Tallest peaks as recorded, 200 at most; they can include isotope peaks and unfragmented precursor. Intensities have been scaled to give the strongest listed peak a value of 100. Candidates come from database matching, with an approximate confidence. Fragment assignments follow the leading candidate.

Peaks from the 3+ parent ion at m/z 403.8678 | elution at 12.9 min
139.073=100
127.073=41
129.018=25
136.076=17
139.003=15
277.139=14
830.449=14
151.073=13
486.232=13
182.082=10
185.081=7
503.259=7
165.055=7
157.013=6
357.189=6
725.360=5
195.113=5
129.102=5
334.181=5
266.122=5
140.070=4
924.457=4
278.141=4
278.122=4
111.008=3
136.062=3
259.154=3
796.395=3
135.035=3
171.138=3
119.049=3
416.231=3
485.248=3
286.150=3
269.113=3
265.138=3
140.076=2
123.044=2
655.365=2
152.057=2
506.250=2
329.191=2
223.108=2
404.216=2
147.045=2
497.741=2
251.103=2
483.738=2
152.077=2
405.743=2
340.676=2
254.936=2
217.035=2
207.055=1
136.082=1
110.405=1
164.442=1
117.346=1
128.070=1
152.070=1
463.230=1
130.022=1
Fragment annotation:
136.076,Y immonium
182.082,y(1)
251.103,y(2)-H2O
269.113,y(2)
286.150,b(2)
329.191,a(3)
334.181,b(6)-H2O++
357.189,b(3)
486.232,b(4)
506.250,b(9)-NH3++
796.395,b(7)-NH3
Proposed sequence: REAEKAQQSY
Confidence: confident, 99%
Elemental formula: C50H80N16O19
Precursor mass error: +2.5 ppm
Intensity explained: 16%
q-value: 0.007
Protein match: Formin-binding protein 1-like (FNBP1L, Q5T0N5)
Residues: 145-154
Residues whose order the peaks leave open: R1-E2, K5-Q8

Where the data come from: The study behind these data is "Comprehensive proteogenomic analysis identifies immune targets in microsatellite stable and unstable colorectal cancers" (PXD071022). The sample analysed here came from Homo sapiens. Recorded for this sample: material: primary tumor tissue (sigmoid colon); clinical group: colon adenocarcinoma; extract: HLA class I peptides (W6/32 immunoprecipitation). The spectra come from peptides that were not subjected to protease digestion. Spectrometer: Orbitrap Ascend.